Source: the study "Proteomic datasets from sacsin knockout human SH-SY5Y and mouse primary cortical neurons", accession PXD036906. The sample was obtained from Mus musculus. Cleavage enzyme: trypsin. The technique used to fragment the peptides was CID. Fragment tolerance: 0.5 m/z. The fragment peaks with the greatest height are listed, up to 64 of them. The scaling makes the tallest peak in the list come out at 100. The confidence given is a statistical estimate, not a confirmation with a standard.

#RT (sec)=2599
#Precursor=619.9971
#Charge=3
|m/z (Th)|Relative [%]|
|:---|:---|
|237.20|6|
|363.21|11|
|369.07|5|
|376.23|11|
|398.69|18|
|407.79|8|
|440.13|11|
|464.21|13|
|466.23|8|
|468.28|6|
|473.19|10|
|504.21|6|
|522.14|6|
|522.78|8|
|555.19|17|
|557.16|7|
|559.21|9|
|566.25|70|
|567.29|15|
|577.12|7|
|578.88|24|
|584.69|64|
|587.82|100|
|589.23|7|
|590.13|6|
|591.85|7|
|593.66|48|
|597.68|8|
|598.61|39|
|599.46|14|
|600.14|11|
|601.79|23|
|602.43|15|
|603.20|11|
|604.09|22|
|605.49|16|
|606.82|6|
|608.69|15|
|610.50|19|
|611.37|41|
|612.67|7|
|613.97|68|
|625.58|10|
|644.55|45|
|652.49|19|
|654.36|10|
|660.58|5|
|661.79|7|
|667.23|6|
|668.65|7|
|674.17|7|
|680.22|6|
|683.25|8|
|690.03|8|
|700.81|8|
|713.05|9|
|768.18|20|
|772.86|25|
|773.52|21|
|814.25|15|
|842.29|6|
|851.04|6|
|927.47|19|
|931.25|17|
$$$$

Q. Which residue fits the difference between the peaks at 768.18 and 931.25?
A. Here the gap is 163.07, a match for tyrosine (Y) with its residue mass of 163.06.

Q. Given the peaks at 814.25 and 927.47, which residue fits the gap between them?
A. Gap: 113.22 | Match: leucine or isoleucine (L/I) | Residue mass: 113.08

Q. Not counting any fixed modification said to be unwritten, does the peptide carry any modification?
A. Yes, the following: a TMT 6/10/11-plex tag on the N-terminus.

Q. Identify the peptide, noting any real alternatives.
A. (tmt)-GGVVNSALYNVDAGHR
Match confidence: high

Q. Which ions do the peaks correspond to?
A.
369.07,y3
440.13,y4
464.21,b8^2
466.23,y8^2
522.78,y9^2
555.19,y5
593.66,b10-H2O^2
601.79,y11^2
613.97,precursor-H2O^3
652.49,b11^2
700.81,b12-H2O^2
768.18,y7
814.25,b7
842.29,b15^2
927.47,b8
931.25,y8

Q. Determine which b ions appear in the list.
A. b7, b8, b11 and b15.

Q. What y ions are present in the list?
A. y3, y4, y5, y7, y8, y9 and y11.